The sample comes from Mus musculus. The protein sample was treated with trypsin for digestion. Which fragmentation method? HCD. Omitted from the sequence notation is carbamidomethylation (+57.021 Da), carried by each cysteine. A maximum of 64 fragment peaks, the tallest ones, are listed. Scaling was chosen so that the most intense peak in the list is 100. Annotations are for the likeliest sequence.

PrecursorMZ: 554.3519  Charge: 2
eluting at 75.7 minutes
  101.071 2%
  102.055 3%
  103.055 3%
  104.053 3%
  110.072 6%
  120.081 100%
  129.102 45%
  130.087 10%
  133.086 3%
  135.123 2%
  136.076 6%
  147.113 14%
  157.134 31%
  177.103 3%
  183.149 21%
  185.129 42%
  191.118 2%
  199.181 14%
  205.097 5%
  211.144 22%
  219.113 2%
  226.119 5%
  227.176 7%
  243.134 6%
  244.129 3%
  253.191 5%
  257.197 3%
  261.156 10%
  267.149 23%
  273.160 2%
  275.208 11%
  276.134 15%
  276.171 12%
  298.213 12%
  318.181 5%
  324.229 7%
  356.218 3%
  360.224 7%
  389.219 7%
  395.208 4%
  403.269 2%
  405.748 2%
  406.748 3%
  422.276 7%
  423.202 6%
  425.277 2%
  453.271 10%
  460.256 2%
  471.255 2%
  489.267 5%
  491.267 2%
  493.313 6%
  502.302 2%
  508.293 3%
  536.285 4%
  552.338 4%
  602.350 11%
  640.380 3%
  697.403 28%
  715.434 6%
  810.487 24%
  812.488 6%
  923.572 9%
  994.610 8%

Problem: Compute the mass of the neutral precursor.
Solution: 1106.689 Da, from (m/z − 1.00728) × 2.

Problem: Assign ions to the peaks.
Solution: Imm-F (120.081) | y1-18 (129.102) | y1-17 (130.087) | y1 (147.113) | a2 (157.134) | int GF-28 (177.103) | b2 (185.129) | int FA-28 (191.118) | int IL-28 (199.181) | int GF (205.097) | int FA (219.113) | int IL (227.176) | y2-18 (257.197) | y2 (275.208) | int GFA (276.134) | int FK (276.171) | b3 (298.213) | int LGF (318.181) | int LGFA (389.219) | y7^2+ (405.748) | y3 (422.276) | int GFAF (423.202) | y4 (493.313) | y5 (640.380) | y6 (697.403) | y7 (810.487) | y8 (923.572) | y9 (994.610)

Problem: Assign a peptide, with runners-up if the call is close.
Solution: IAILGFAFKK
Probability: 99%

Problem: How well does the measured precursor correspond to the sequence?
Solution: Taking 554.3499 as the calculated m/z, the error equals +3.6 ppm.

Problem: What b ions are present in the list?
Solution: b2 and b3.

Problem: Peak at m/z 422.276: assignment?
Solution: m/z 422.276 is y3: the last 3 residues (FKK), charge 1+.